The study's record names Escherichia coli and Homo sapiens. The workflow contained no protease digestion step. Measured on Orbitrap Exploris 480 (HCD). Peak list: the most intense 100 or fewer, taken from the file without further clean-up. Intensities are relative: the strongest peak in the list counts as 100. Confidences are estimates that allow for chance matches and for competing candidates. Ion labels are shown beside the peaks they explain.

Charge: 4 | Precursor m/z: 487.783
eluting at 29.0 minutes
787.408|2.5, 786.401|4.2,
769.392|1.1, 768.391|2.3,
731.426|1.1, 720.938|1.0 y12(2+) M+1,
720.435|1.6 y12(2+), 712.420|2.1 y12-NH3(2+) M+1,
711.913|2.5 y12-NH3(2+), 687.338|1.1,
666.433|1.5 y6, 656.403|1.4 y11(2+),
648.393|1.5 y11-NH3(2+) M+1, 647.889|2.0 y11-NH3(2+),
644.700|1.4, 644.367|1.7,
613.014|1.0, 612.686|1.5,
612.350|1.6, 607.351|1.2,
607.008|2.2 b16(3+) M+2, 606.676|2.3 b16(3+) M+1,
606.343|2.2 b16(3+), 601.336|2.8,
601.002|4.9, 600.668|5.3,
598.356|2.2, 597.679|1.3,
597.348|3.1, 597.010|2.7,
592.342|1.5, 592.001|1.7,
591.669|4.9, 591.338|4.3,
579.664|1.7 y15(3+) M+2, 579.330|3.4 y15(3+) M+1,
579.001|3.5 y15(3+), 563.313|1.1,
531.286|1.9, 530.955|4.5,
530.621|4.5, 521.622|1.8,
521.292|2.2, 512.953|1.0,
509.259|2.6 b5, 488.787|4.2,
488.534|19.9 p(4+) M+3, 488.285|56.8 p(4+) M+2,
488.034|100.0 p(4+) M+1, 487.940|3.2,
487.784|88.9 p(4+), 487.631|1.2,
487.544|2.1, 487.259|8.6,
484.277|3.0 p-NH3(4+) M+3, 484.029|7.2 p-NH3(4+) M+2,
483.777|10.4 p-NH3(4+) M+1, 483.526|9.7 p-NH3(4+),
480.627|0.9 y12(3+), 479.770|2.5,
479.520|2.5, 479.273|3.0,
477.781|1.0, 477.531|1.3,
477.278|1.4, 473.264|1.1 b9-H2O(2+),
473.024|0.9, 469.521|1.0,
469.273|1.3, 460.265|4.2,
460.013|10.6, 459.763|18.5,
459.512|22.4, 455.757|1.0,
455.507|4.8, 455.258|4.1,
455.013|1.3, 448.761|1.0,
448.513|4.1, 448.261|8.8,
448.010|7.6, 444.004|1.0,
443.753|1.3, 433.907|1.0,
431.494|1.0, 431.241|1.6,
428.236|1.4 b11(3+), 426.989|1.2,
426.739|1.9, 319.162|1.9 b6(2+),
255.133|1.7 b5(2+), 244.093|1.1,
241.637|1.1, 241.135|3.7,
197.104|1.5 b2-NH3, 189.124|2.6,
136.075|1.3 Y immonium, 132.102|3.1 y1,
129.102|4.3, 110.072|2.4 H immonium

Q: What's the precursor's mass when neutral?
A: In daltons, 1947.103, from (m/z − 1.00728) × 4.

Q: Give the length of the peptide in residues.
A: 17 residues in total.

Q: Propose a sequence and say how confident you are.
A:
1. GRSAHQVARYRPRAPII (confident, 99%)

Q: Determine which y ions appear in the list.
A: y1, y6, y11, y12 and y15.

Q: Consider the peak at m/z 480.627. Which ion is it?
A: The m/z 480.627 peak is y12(3+), meaning the last 12 residues (QVARYRPRAPII), charge 3+.